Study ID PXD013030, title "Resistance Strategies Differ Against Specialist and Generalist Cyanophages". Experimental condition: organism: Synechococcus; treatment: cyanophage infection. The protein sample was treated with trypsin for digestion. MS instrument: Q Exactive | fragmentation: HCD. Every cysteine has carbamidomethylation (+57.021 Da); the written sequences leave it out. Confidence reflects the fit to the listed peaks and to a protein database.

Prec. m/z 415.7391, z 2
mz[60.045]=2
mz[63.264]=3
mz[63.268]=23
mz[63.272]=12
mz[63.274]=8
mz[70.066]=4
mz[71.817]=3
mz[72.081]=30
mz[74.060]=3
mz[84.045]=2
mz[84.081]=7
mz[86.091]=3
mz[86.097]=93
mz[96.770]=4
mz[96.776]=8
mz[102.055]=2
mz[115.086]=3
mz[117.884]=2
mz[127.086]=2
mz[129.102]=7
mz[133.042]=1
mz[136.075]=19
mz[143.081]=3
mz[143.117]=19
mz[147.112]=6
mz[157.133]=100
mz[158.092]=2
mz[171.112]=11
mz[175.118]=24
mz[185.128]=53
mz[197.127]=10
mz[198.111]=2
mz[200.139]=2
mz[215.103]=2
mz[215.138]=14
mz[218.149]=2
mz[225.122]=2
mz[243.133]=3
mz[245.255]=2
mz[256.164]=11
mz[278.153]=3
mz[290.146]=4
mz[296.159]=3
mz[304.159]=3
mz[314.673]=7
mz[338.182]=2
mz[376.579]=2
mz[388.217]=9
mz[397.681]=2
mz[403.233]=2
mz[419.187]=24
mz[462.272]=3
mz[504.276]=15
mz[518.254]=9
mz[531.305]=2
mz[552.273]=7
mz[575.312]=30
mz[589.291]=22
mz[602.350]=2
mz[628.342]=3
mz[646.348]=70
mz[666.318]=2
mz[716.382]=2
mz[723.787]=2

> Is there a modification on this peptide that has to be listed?
Nope.

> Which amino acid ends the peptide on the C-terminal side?
It is arginine (R).

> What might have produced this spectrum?
* ALAATVER - near certain

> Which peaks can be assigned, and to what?
175.118 y1 +R, 304.159 y2 +E, 403.233 y3 +V, 504.276 y4 +T, 575.312 y5 +A, 646.348 y6 +A, 185.128 b2 +AL, 256.164 b3 +A, 158.092 y1-NH3, 628.342 y6-H2O, 314.673 y6-H2O++, 157.133 a2, 115.086 int. AA-CO, 143.081 int. AA, 72.081 immonium V, 74.060 immonium T, 84.045 immonium E-H2O, 86.097 immonium L/I, 102.055 immonium E

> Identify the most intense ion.
m/z 157.133 is due to a2, that is, the first 2 residues (AL), charge 1+, minus CO.

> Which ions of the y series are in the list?
y1, y2, y3, y4, y5 and y6.

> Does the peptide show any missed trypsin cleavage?
Missed sites: 0.

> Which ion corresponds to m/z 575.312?
Peak m/z 575.312 -> y5: the last 5 residues (ATVER), charge 1+.